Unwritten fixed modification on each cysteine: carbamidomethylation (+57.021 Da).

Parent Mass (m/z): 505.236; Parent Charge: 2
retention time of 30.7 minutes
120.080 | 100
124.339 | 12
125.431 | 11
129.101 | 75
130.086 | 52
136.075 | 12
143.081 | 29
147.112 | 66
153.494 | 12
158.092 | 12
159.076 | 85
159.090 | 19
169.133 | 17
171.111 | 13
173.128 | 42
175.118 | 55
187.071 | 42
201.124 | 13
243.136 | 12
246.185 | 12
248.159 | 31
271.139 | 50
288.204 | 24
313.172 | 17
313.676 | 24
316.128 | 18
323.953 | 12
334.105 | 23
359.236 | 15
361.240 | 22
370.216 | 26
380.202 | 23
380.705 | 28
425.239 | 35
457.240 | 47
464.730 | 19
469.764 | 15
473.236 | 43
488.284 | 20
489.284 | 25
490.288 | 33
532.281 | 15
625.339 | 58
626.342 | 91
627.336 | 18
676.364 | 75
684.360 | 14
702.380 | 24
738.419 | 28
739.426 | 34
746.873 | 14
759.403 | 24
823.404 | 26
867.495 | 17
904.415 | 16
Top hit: DAM[Oxidation]WELTK [99%]
PTMs: oxidation on M3; Calculated mass: 1008.4586 Da; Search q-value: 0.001; Protein match: Uncharacterized protein (C08F8.3, S6FN37); Location: 218-225; Organism: Caenorhabditis elegans; Stretches of unproven order: D1-A2
Assignments: {"147.11": "y1", "248.16": "y2", "361.24": "y3", "490.29": "y4", "676.36": "y5", "823.40": "y6", "187.07": "b2", "334.11": "b3", "129.10": "y1-H2O", "130.09": "y1-NH3", "759.40": "y6-CH4SO", "159.08": "a2", "473.24": "p-CH4SO++", "159.09": "W immonium"}

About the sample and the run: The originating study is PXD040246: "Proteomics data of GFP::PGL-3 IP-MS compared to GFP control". The sample was prepared from Caenorhabditis elegans. Experimental condition: material: embryos; treatment: heat stress (26 °C); extract: GFP-Trap immunoprecipitation. The proteins were cleaved with trypsin. Fragmentation by HCD; spectra measured on Orbitrap Exploris 480.